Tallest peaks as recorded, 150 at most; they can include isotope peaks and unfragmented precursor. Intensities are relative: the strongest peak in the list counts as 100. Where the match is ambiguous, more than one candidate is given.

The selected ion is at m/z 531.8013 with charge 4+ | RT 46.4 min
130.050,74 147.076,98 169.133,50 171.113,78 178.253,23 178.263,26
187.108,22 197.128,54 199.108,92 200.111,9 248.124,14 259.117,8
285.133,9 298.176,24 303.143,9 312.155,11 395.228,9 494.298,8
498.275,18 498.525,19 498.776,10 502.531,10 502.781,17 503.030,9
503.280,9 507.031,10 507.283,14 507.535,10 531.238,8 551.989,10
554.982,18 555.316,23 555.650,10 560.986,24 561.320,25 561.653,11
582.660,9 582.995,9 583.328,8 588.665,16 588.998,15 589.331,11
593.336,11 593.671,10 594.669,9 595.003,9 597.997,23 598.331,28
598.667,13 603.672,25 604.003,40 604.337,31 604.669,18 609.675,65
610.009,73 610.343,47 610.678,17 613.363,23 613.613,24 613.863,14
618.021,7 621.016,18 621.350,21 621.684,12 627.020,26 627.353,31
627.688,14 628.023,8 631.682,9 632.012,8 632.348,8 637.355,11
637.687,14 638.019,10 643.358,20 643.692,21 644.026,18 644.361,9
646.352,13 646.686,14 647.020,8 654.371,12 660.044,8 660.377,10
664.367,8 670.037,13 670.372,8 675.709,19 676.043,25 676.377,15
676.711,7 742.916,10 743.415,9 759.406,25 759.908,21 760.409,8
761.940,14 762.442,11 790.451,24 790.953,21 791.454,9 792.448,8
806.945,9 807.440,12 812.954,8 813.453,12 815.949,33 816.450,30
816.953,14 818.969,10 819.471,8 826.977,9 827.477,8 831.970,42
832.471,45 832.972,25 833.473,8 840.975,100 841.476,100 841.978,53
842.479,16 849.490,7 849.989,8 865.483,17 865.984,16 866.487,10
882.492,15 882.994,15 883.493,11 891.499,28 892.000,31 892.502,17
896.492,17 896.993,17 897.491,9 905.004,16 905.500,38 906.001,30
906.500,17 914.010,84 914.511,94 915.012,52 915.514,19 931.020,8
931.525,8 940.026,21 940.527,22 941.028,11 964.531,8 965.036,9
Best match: VPTPVITWRKVTKSPEGTQ 0.99
Modified residues: none; Theoretical neutral mass: 2123.1739 Da; Explained intensity: 40%; Cleavages seen: 8 of 18; Species: Homo sapiens
Peaks accounted for: 147.076 = y1 | 914.511 = y16^2 iso1 | 914.010 = y16^2 | 130.050 = y1-17 | 610.009 = y16^3 iso1 | 609.675 = y16^3 | 197.128 = b2 | 915.012 = y16^2 iso2 | 169.133 = a2 | 610.343 = y16^3 iso2 | 905.500 = y16-17^2 | 815.949 = y14^2 | 816.450 = y14^2 iso1 | 906.001 = y16-17^2 iso1 | 759.406 = y13^2 | 676.043 = y18^3 iso1 | 298.176 = b3 | 643.692 = y17^3 iso1 | 759.908 = y13^2 iso1 | 643.358 = y17^3 | 675.709 = y18^3 | 915.514 = y16^2 iso3 | 644.026 = y17^3 iso2 | 610.678 = y16^3 iso3 | 865.483 = y15^2 | 906.500 = y16-17^2 iso2 | 865.984 = y15^2 iso1 | 905.004 = y16-18^2 | 676.377 = y18^3 iso2 | 507.283 = y18^4 iso1 | 248.124 = y2 | 816.953 = y14^2 iso2 | 807.440 = y14-17^2 | 660.377 = b18^3 iso1 | 866.487 = y15^2 iso2 | 507.031 = y18^4 | 507.535 = y18^4 iso2 | 644.361 = y17^3 iso3 | 806.945 = y14-18^2 | 395.228 = b4 | 965.036 = y17^2 iso1 | 494.298 = b5 | 964.531 = y17^2 | 760.409 = y13^2 iso2 | 660.044 = b18^3 | 676.711 = y18^3 iso3

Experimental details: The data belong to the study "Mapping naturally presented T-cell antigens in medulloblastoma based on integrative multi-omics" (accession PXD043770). The sample originates from Homo sapiens. Which protease was used? None; the peptides were measured undigested. Instrument: Orbitrap Fusion Lumos; fragmentation: HCD.